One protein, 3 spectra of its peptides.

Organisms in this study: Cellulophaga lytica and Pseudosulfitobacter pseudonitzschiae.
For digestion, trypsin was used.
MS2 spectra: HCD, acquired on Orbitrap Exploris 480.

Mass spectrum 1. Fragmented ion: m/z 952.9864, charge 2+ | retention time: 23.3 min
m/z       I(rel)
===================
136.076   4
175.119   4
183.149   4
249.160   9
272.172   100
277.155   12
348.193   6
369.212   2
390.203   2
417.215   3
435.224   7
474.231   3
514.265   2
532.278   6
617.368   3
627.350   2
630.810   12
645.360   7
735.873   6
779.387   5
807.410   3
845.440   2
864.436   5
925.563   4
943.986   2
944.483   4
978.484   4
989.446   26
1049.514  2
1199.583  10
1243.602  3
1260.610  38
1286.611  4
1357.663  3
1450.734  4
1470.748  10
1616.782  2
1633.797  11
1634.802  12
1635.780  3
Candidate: YLASPIPNANGPHVSDPR, 99%
Annotation: immonium Y 136.076, y1 175.119, a2 249.160, y2 272.172, b2 277.155, b3 348.193, int. LASP 369.212, b4-H2O 417.215, b4 435.224, y4 474.231, b5-H2O 514.265, b5 532.278, a6 617.368, b6-H2O 627.350, y12(2+) 630.810, b6 645.360, y14(2+) 735.873, y15(2+) 779.387, y7 807.410, y8 864.436, parent-H2O(2+) 943.986, parent-H2O(2+) 13C 944.483, y9 978.484, y10 1049.514, y12 1260.610, y14 1470.748, b16-NH3 1616.782, b16 1633.797, b16 13C 1634.802

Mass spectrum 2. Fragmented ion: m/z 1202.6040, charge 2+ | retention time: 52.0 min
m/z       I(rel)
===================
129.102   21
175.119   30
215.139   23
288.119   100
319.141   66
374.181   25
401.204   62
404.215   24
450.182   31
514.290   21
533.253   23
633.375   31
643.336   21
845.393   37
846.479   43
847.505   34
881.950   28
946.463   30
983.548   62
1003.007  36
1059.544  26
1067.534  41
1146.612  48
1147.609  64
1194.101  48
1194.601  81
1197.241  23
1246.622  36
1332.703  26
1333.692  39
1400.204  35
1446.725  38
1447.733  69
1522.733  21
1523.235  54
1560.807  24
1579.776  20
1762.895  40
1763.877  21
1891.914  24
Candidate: TGEILESDINWYHNVMTLLR, 99%
Annotation: y1 175.119, b3 288.119, b4 401.204, b5 514.290, y5 633.375, b6 643.336, b8 845.393, y7 846.479, y8 983.548, y9 1146.612, y9 13C 1147.609, parent-NH3(2+) 1194.101, parent-NH3(2+) 13C 1194.601, y10 1332.703, y11 1446.725
Looks chimeric with: GFNMIMDGELDHLPESAFNLKGTIEEAIEAGEK (3+, m/z 1202.58): b3 319.141, y4 404.215, b4 450.182, y12 1246.622

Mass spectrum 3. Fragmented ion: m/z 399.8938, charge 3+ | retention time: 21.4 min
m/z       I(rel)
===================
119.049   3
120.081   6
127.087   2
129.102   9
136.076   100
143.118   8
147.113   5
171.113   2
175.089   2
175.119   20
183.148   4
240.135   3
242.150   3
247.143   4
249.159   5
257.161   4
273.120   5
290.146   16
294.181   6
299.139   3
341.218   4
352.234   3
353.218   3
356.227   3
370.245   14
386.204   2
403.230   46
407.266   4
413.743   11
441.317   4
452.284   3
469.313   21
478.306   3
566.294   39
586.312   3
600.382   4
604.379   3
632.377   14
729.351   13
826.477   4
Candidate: KQIVYYIDR, 99%
Annotation: b2-H2O(2+) 120.081, immonium Y 136.076, y1 175.119, b2-NH3 240.135, int. QI 242.150, b2 257.161, y2-NH3 273.120, y2 290.146, int. QIV 341.218, b3-H2O 352.234, b3-NH3 353.218, b3 370.245, y3-NH3 386.204, y3 403.230, a4 441.317, b4-NH3 452.284, b4 469.313, y4 566.294, a5 604.379, b5 632.377, y5 729.351

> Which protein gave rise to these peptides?
Zinc-dependent metalloprotease (Celly_0681, F0RBB3, Cellulophaga lytica).

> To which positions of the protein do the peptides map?
KQIVYYIDR (314-322), YLASPIPNANGPHVSDPR (378-395), TGEILESDINWYHNVMTLLR (396-415).

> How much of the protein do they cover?
The peptides cover 47 of the 826 residues, i.e. 6%.